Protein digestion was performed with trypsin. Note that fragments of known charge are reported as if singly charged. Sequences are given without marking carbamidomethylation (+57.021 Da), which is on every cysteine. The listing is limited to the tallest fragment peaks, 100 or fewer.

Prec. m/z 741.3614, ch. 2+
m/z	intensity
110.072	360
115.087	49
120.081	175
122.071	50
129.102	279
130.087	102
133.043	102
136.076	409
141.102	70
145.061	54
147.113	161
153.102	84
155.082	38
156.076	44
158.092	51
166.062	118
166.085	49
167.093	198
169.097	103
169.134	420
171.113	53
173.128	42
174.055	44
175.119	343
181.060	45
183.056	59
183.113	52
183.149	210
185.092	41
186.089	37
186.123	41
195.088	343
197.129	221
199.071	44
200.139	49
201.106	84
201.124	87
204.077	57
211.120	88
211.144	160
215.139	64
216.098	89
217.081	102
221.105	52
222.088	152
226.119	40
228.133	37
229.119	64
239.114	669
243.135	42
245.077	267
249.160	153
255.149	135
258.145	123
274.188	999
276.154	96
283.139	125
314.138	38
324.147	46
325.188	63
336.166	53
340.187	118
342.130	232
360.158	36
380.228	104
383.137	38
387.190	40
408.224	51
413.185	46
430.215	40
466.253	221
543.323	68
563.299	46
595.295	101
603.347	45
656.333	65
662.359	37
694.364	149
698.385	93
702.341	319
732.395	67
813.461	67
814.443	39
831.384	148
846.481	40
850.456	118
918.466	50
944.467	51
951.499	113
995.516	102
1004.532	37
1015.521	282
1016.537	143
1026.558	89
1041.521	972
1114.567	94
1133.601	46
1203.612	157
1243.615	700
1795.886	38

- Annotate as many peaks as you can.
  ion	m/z
immonium H	110.072
y_1-NH3	158.092
y_1	175.119
a_2	211.120
b_2-H2O	221.105
b_2	239.114
y_2	274.188
b_3	336.166
int(PWE)	413.185
y_5	603.347
y_6	732.395
y_7	918.466
y_8	1015.521
y_10	1243.615

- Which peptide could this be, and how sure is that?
  THPMPWETIDVR - 0.99

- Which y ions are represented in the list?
  y1, y2, y5, y6, y7, y8 and y10.

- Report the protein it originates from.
  Liprin-beta-1 isoform X1 (LOC118263602, A0A9R0EGC0, Spodoptera frugiperda), residues 508 to 519.